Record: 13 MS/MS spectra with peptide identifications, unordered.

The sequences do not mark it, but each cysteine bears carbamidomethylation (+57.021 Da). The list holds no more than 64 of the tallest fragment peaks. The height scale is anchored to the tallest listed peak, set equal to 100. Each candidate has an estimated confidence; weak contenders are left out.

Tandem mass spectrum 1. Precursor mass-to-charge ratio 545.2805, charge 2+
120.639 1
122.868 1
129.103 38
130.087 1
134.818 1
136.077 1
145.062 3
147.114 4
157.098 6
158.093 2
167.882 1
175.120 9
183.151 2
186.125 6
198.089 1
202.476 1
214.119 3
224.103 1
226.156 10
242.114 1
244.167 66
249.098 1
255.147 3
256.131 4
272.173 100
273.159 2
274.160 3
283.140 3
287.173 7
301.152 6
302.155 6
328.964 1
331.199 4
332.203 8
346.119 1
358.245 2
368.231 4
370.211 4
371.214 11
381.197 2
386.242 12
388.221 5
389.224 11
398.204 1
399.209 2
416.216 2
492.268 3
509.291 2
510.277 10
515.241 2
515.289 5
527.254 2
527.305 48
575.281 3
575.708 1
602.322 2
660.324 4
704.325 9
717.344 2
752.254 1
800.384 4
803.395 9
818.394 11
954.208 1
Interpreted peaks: y1-17 (158.093); y1 (175.120); y2-17 (255.147); y2 (272.173); b3 (287.173); a4 (358.245); b4-18 (368.231); b4 (386.242); b5 (515.289); y5 (575.281); b6 (602.322); y6 (704.325); b8-18 (800.384); y7 (803.395); b8 (818.394)
Sequence: TGKVESTDPR
Certainty: high
PTMs: none | Theoretical neutral mass: 1088.5462 Da | Backbone bonds with an ion: 6 of 9

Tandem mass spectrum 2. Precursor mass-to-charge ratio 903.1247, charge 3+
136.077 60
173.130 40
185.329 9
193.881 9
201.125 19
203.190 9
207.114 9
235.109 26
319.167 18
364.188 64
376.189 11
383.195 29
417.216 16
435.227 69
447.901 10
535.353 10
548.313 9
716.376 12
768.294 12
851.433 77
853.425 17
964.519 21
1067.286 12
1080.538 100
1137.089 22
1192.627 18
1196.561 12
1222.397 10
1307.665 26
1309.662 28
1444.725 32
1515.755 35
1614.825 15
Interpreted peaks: Imm-Y (136.077); a2 (173.130); b2 (201.125); YA-28 internal (207.114); YA internal (235.109); b3 (364.188); PGLD internal (383.195); b4-18 (417.216); b4 (435.227); b5 (548.313); y7 (851.433); y8 (964.519); y19^2 (1080.538); y20^2 (1137.089); b11 (1192.627); y11 (1307.665); y12 (1444.725); b14 (1515.755); y14 (1614.825)
Sequence: SLYAIPGLDYVAHDDIIPYTSVER
Certainty: fairly high
PTMs: none | Theoretical neutral mass: 2706.3541 Da | Backbone bonds with an ion: 11 of 23

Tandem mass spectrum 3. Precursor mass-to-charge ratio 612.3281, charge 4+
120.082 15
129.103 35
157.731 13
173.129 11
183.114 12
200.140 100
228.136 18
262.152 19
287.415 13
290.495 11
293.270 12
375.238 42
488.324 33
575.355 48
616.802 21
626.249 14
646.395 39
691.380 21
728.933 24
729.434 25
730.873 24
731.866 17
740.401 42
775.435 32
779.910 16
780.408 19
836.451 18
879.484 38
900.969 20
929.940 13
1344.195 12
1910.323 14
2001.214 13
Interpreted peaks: Imm-F (120.082); a2 (200.140); b2 (228.136); y2 (262.152); y3 (375.238); y4 (488.324); y5 (575.355); y6 (646.395); y19^3 (691.380); y13^2 (728.933); y13^2 isotope (729.434); y20^3 (740.401); y7 (775.435); b14^2 (779.910); b14^2 isotope (780.408); b15^2 (836.451); y16^2 (879.484); b16^2 (900.969)
Sequence: NIFGEKGEDARLEVLEASLLSR
Certainty: high
PTMs: none | Theoretical neutral mass: 2445.2864 Da | Backbone bonds with an ion: 11 of 21

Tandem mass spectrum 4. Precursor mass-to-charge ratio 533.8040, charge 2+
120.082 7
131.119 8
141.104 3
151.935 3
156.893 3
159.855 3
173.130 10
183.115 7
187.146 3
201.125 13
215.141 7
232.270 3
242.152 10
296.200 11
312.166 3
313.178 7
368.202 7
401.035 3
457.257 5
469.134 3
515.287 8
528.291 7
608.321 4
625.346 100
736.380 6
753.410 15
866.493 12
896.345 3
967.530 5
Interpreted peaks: a2 (173.130); b2-18 (183.115); TL-28 internal (187.146); b2 (201.125); TL internal (215.141); LQ internal (242.152); b3-18 (296.200); y3-17 (312.166); y7^2 (313.178); y5 (457.257); y6 (528.291); y7-17 (608.321); y7 (625.346); y8-17 (736.380); y8 (753.410); y9 (866.493); y10 (967.530)
Sequence: VTLQPAGAGPR
Certainty: high
PTMs: none | Theoretical neutral mass: 1065.5931 Da | Backbone bonds with an ion: 6 of 10

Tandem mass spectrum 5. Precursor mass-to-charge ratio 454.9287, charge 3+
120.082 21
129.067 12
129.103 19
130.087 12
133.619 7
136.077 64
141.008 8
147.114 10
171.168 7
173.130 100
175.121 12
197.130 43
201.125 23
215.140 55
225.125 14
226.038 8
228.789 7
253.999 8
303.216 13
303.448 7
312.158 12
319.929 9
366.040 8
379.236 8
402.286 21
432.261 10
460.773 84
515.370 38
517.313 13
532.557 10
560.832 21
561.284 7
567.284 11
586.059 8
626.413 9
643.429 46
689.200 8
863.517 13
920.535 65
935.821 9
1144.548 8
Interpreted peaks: y1-18 (129.103); y1-17 (130.087); Imm-Y (136.077); y1 (147.114); LS-28 internal (173.130); LS internal (201.125); a2 (215.140); b2-18 (225.125); y2 (303.216); b3-18 (312.158); y3 (402.286); y7^2 (432.261); y8^2 (460.773); y4 (515.370); y9^2 (517.313); y10^2 (560.832); y5 (643.429); y7 (863.517); y8 (920.535)
Sequence: ELSLGGYQIVRK
Certainty: high
PTMs: none | Theoretical neutral mass: 1361.7667 Da | Backbone bonds with an ion: 9 of 11

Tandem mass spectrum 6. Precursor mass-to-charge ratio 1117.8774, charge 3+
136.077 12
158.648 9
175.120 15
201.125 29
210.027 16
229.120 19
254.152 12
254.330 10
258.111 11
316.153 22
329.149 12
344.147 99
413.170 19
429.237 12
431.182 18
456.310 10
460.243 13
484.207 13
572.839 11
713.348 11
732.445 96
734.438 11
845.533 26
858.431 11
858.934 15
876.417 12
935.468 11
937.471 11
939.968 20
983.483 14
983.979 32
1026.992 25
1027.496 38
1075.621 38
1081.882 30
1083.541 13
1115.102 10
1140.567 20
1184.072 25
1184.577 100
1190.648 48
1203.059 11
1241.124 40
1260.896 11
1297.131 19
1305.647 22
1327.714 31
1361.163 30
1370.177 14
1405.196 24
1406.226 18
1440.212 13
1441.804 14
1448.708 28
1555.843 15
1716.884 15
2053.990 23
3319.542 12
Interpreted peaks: Imm-Y (136.077); y1 (175.120); a2 (201.125); b2 (229.120); QE internal (258.111); a3 (316.153); AQE internal (329.149); b3 (344.147); DDLS internal (431.182); y6 (732.445); y7 (845.533); y14^2 (858.431); y14^2 isotope (858.934); y15^2 (939.968); y16^2 (983.483); y17^2 (1026.992); y17^2 isotope (1027.496); y9 (1075.621); y18^2 (1083.541); y19^2 (1140.567); y20^2 (1184.072); y10 (1190.648); y11 (1327.714); y13 (1555.843)
Sequence: LDDLSAQEISNLSSYCDLHDTEIPAYLLR
Certainty: fairly high
PTMs: only the fixed ones | Theoretical neutral mass: 3350.5977 Da | Backbone bonds with an ion: 16 of 28

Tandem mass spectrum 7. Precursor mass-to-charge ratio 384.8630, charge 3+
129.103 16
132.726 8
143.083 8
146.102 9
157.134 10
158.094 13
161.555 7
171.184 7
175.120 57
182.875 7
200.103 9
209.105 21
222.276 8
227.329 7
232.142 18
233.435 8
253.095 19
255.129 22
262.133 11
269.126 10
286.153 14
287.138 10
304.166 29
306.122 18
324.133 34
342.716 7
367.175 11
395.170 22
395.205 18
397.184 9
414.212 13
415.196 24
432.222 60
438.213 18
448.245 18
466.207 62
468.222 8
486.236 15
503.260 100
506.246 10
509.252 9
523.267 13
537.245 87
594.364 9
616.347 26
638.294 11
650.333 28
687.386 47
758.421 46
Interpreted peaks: b2 (143.083); y1-17 (158.094); y1 (175.120); AQ internal (200.103); HA internal (209.105); DH internal (253.095); b6^2 (269.126); y2-18 (286.153); y2-17 (287.138); y2 (304.166); ADH internal (324.133); a4 (367.175); b4 (395.170); y3-18 (414.212); y3-17 (415.196); y3 (432.222); a5 (438.213); y8^2 (448.245); b5 (466.207); y4-17 (486.236); y4 (503.260); a6 (509.252); b6 (537.245); y5 (616.347); b7 (650.333); y6 (687.386); y7 (758.421)
Sequence: AADHAALAQER
Certainty: high
PTMs: none | Theoretical neutral mass: 1151.5683 Da | Backbone bonds with an ion: 9 of 10

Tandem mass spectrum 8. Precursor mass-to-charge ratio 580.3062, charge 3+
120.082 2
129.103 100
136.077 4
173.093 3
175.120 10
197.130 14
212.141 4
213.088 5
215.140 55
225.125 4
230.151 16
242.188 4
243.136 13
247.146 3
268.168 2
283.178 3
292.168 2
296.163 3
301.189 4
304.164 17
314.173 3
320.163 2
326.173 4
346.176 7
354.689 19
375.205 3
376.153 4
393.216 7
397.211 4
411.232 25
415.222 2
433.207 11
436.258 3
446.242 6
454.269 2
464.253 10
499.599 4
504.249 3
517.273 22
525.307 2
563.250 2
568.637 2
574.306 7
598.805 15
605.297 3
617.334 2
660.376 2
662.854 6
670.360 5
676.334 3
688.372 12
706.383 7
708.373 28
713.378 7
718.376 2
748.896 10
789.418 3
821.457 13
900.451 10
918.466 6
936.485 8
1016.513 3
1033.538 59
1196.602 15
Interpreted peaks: Imm-F (120.082); Imm-Y (136.077); AT internal (173.093); y1 (175.120); TK-18 internal (212.141); PD internal (213.088); a2 (215.140); b2-18 (225.125); TK internal (230.151); IK internal (242.188); b2 (243.136); ATK-18 internal (283.178); KY internal (292.168); b3-18 (296.163); ATK internal (301.189); y2 (304.164); b3 (314.173); PDI internal (326.173); y5-17^2 (346.176); y5^2 (354.689); YPD internal (376.153); b7-18^2 (393.216); b4-18 (397.211); y6^2 (411.232); b4 (415.222); y3 (433.207); PDIK internal (454.269); ATKY internal (464.253); y12^3 (499.599); KYPD internal (504.249); y8^2 (517.273); b5-18 (525.307); y4-17 (563.250); precursor-18^3 (574.306); y9^2 (598.805); y10^2 (662.854); b6-18 (688.372); b6 (706.383); y5 (708.373); y11^2 (713.378); b12^2 (718.376); y12^2 (748.896); y6 (821.457); b8-18 (900.451); b8 (918.466); y7 (936.485); y8-17 (1016.513); y8 (1033.538); y9 (1196.602)
Sequence: ELATKYPDIKFEER
Certainty: high
PTMs: none | Theoretical neutral mass: 1737.8938 Da | Backbone bonds with an ion: 11 of 13

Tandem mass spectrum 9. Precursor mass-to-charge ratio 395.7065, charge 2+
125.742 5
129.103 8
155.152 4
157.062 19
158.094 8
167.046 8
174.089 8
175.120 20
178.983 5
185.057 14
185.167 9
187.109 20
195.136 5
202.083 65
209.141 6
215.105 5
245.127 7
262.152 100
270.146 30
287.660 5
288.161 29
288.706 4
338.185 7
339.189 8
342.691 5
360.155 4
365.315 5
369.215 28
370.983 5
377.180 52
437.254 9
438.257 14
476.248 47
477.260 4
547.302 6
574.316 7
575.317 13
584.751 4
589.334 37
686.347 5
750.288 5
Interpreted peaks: y1-17 (158.094); a2 (174.089); y1 (175.120); b2-17 (185.057); VD-28 internal (187.109); b2 (202.083); VD internal (215.105); y2-17 (245.127); y2 (262.152); y3-17 (360.155); y3 (377.180); y4 (476.248); y5 (589.334); y6-17 (686.347)
Sequence: SNLVDSR
Certainty: high
PTMs: none | Theoretical neutral mass: 789.3981 Da | Backbone bonds with an ion: 5 of 6

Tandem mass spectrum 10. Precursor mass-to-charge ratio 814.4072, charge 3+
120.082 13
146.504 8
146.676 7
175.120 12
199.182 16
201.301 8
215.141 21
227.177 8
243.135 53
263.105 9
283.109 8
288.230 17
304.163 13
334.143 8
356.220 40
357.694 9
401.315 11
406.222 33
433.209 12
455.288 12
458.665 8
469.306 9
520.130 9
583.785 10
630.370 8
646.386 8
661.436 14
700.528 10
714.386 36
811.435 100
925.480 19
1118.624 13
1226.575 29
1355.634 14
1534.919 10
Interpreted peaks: Imm-F (120.082); y1 (175.120); LL-28 internal (199.182); a2 (215.141); LL internal (227.177); b2 (243.135); FD internal (263.105); y2 (304.163); AFD internal (334.143); b3 (356.220); y6^2 (357.694); y7^2 (406.222); y3 (433.209); ELLV internal (455.288); b4 (469.306); y6 (714.386); y7 (811.435); y8 (925.480); y11 (1226.575)
Sequence: LELLVSAFDVQGDENPPAIEER
Certainty: fairly high
PTMs: none | Theoretical neutral mass: 2440.2122 Da | Backbone bonds with an ion: 10 of 21

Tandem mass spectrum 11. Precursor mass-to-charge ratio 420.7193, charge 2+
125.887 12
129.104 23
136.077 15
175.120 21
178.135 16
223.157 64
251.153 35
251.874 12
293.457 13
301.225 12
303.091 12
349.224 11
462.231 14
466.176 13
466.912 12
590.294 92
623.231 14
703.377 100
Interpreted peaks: y1 (175.120); a2 (223.157); b2 (251.153); y4 (462.231); y5 (590.294); y6 (703.377)
Sequence: HLQESAR
Certainty: high
PTMs: none | Theoretical neutral mass: 839.4250 Da | Backbone bonds with an ion: 4 of 6

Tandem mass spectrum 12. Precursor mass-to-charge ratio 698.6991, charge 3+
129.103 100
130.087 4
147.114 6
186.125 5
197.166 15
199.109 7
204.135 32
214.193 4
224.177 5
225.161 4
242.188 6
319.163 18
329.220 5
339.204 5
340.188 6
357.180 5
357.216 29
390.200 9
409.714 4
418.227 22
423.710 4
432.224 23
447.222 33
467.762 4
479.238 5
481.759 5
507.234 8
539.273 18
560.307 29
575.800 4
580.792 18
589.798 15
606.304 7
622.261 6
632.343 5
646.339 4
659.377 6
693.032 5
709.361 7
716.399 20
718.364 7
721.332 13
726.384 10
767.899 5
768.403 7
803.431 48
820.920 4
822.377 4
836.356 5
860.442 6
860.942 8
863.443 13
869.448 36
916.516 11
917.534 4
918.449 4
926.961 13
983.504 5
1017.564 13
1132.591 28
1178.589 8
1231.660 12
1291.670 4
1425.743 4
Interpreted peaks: y1-18 (129.103); y1-17 (130.087); y1 (147.114); y2-18 (186.125); y2 (204.135); a2 (214.193); b2-18 (224.177); b2-17 (225.161); b2 (242.188); y3 (319.163); a3 (329.220); b3-18 (339.204); b3-17 (340.188); LGAD internal (357.180); b3 (357.216); y4 (390.200); b8-17^2 (423.710); b8^2 (432.224); y5 (447.222); b9^2 (481.759); PSQGH internal (507.234); b10^2 (539.273); y6 (560.307); b11-18^2 (580.792); b11^2 (589.798); PSQGHV internal (606.304); b12^2 (646.339); y7 (659.377); precursor-17^3 (693.032); b7-17 (709.361); y8 (716.399); b14^2 (718.364); b7 (726.384); b15^2 (767.899); y16-18^2 (768.403); y9 (803.431); y17^2 (820.920); y18-18^2 (860.442); y18-17^2 (860.942); b8 (863.443); y18^2 (869.448); y10 (916.516); y19-17^2 (918.449); y19^2 (926.961); y20^2 (983.504); y11 (1017.564); y12 (1132.591); b11 (1178.589); y13 (1231.660); b12 (1291.670); y15 (1425.743)
Sequence: KIDPSQGHVDTISGVLGADGK
Certainty: high
PTMs: none | Theoretical neutral mass: 2093.0753 Da | Backbone bonds with an ion: 19 of 20

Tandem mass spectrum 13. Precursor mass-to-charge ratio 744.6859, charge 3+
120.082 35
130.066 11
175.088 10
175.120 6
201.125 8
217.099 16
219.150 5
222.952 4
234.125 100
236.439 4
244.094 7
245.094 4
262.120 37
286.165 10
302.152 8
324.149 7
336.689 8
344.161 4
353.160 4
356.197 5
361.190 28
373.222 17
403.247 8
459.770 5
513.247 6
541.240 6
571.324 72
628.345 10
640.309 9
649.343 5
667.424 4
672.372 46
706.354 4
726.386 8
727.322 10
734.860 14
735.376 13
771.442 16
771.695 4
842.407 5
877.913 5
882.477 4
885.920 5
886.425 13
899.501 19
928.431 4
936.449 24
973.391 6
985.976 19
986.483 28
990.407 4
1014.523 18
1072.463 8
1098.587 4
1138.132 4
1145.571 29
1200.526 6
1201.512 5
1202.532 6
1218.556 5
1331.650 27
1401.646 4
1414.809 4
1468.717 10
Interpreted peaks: Imm-F (120.082); y1 (175.120); VT internal (201.125); a2 (234.125); DQ internal (244.094); b2-17 (245.094); b2 (262.120); y5^2 (286.165); HW internal (324.149); y6^2 (336.689); b3-17 (344.161); SQH internal (353.160); y3-17 (356.197); b3 (361.190); y3 (373.222); y5 (571.324); y6 (672.372); y12^2 (734.860); y7 (771.442); y14^2 (842.407); y8-17 (882.477); y15^2 (885.920); y8 (899.501); y16^2 (936.449); y17^2 (985.976); y17^2 isotope (986.483); y9 (1014.523); y10 (1145.571); b10-18 (1200.526); b10-17 (1201.512); b10 (1218.556); y11 (1331.650); y12 (1468.717)
Sequence: NFVTSSQHWMDQVTPTPTR
Certainty: high
PTMs: none | Theoretical neutral mass: 2231.0430 Da | Backbone bonds with an ion: 14 of 18

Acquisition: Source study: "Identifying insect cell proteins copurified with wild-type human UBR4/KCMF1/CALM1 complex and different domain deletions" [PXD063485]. Species: Trichoplusia ni. Experimental condition: strain: High Five cells; material: purified recombinant human UBR4/KCMF1/CALM1 complex with copurified insect proteins; extract: HisTrap affinity and size-exclusion purification. Peptides were produced with trypsin as the protease. Run on Orbitrap Exploris 480, fragmented with HCD.